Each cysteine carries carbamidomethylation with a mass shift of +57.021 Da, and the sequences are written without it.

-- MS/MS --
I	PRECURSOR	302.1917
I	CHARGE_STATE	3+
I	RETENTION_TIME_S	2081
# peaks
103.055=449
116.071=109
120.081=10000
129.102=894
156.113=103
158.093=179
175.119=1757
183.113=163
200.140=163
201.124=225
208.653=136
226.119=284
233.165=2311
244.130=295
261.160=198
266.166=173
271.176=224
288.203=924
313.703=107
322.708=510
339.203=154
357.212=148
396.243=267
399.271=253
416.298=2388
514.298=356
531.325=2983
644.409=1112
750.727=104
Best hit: LFLDKLR
Probability correct: 0.99
Chemical formula: C43H73N11O10
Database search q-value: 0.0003
Fragment matches: 175.119 = y1; 288.203 = y2; 416.298 = y3; 208.653 = y3(2+); 531.325 = y4; 266.166 = y4(2+); 644.409 = y5; 322.708 = y5(2+); 396.243 = y6(2+); 261.160 = b2; 158.093 = y1-NH3; 271.176 = y2-NH3; 399.271 = y3-NH3; 200.140 = y3-NH3(2+); 514.298 = y4-NH3; 313.703 = y5-H2O(2+); 357.212 = b6-NH3(2+); 233.165 = a2; 244.130 = DK internal; 120.081 = immonium F

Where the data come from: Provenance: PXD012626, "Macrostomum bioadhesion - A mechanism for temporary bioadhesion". Sampled organism(s): Macrostomum lignano. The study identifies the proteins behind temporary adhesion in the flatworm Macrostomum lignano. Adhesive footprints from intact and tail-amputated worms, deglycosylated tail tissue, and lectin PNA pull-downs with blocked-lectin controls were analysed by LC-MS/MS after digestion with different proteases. Conditions of this sample: strain: DV1. Enzymatic digestion was performed using trypsin. Data were collected with HCD fragmentation on Q Exactive.